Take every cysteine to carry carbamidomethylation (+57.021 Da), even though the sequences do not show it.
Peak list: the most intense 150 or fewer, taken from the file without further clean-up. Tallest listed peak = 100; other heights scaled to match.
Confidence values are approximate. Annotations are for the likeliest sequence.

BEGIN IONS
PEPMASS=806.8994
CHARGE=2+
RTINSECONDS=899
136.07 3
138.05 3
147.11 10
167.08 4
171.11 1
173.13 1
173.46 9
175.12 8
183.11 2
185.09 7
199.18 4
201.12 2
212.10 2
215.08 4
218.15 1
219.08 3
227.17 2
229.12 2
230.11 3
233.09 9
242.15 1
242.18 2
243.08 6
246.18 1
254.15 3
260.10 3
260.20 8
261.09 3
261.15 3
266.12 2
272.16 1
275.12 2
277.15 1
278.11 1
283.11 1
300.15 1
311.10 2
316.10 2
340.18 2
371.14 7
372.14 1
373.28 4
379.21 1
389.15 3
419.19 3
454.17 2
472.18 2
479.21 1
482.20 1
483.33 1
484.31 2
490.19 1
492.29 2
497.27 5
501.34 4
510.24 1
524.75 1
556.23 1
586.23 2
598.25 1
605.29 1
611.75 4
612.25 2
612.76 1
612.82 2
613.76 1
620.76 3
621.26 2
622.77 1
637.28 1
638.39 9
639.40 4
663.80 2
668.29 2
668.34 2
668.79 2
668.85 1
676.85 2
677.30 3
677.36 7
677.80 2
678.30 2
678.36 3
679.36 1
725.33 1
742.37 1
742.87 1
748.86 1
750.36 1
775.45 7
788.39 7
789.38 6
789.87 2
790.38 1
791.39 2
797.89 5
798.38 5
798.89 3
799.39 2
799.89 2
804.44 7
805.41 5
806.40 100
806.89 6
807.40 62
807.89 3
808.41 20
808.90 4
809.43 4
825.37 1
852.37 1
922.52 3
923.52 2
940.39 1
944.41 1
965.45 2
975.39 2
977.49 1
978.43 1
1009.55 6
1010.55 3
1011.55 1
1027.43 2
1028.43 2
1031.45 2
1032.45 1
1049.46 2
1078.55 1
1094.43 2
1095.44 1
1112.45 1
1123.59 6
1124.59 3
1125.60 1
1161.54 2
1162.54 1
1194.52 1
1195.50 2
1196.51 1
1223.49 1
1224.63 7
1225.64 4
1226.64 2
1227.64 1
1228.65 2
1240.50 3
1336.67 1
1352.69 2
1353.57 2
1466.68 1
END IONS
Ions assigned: 147.11 y_1, 260.20 y_2, 373.28 y_3, 501.34 y_4, 638.39 y_5, 775.45 y_6, 922.52 y_7, 1009.55 y_8, 1123.59 y_9, 1224.63 y_10, 612.82 y_10++, 1352.69 y_11, 676.85 y_11++, 742.37 y_12++, 261.09 b_2, 389.15 b_3, 490.19 b_4, 975.39 b_8, 1112.45 b_9, 1240.50 b_10, 620.76 b_10++, 677.30 b_11++, 1466.68 b_12, 242.18 y_2-H2O, 483.33 y_4-H2O, 484.31 y_4-NH3, 668.34 y_11-NH3++, 243.08 b_2-H2O, 371.14 b_3-H2O, 472.18 b_4-H2O, 586.23 b_5-H2O, 1094.43 b_9-H2O, 611.75 b_10-H2O++, 668.29 b_11-H2O++, 725.33 b_12-NH3++, 233.09 a_2, 797.89 prec-H2O++, 806.89 prec++, 199.18 internal LI-CO, 212.10 internal QT-H2O, 227.17 internal LI, 230.11 internal QT, 242.15 internal QL, 260.10 internal MQ, 266.12 internal HQ, 275.12 internal HH, 379.21 internal HQL, 492.29 internal HQLI, 372.14 b_3-H2O 13C, 612.25 b_10-H2O++ 13C, 612.76 b_10-H2O++ 13C2, 621.26 b_10++ 13C, 639.40 y_5 13C, 668.79 b_11-H2O++ 13C, 668.85 y_11-NH3++ 13C, 677.80 b_11++ 13C, 678.30 b_11++ 13C2, 742.87 y_12++ 13C, 798.38 prec-H2O++ 13C, 798.89 prec-H2O++ 13C2, 799.39 prec-H2O++ 13C3, 923.52 y_7 13C, 1010.55 y_8 13C, 1011.55 y_8 13C2, 1095.44 b_9-H2O 13C, 1124.59 y_9 13C, 1125.60 y_9 13C2, 1225.64 y_10 13C, 1226.64 y_10 13C2, 1227.64 y_10 13C3
Proposed sequence: EMQTNSFHHQLIK
Probability: 99%
Elemental formula: C70H109N21O21S | Calculated monoisotopic mass: 1611.7828 Da | Intensity explained: 37% | Bond coverage: 12 of 12 | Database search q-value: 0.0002 | Neutral mass: 1611.784 Da | Order taken from the database: none

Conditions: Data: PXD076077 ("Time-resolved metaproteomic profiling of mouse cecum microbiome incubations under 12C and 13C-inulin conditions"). Mouse cecal microbial communities were incubated anaerobically in diluted medium with inulin, either unlabeled or uniformly 13C-labeled, to trace substrate assimilation into proteins by proteomic stable isotope probing. Samples were taken over a 24-hour time course (0–24 h) with biological replicates and analysed by label-free metaproteomics. Proteolytic enzyme: trypsin. MS/MS on Orbitrap Fusion, fragmentation by HCD.